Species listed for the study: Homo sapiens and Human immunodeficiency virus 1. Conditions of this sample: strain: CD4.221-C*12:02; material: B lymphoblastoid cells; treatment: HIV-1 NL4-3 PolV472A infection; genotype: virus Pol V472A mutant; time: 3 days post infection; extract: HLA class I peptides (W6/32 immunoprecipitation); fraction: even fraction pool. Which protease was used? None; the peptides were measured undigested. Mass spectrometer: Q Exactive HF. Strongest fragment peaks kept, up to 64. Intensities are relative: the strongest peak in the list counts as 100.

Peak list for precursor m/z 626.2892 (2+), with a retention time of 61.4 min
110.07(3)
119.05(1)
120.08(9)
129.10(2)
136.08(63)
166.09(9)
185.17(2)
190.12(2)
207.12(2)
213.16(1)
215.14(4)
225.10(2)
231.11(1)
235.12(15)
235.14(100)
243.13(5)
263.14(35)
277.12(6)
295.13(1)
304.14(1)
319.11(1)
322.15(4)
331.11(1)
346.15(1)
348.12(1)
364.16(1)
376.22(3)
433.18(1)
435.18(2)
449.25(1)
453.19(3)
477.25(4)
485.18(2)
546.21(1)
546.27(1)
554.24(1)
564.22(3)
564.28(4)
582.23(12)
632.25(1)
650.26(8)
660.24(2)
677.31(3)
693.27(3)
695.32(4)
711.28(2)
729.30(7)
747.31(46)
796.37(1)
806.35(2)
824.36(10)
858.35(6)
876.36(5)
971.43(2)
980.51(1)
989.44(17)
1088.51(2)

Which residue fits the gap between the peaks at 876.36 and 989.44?
A gap of 113.08 fits leucine or isoleucine (L/I), residue mass 113.08.

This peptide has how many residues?
10 residues long.

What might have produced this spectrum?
{"YVIEPHSMEF": "firm, 99%"}

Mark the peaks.
110.07 H immonium, 120.08 F immonium, 136.08 Y immonium, 166.09 y1+, 185.17 VI-CO internal, 207.12 PH-CO internal, 213.16 VI internal, 215.14 IE-CO internal, 225.10 HS internal, 235.12 PH internal, 235.14 a2+, 243.13 IE internal, 263.14 b2+, 277.12 y2-H2O+, 295.13 y2+, 304.14 PHS-H2O internal, 322.15 PHS internal, 346.15 EPH-H2O internal, 348.12 SME internal, 364.16 EPH internal, 376.22 b3+, 453.19 PHSM internal, 477.25 IEPH internal, 485.18 HSME internal, 582.23 PHSME internal, 632.25 y5-H2O+, 650.26 y5+, 729.30 y6-H2O+, 747.31 y6+, 858.35 y7-H2O+, 876.36 y7+, 971.43 y8-H2O+, 989.44 y8+, 1088.51 y9+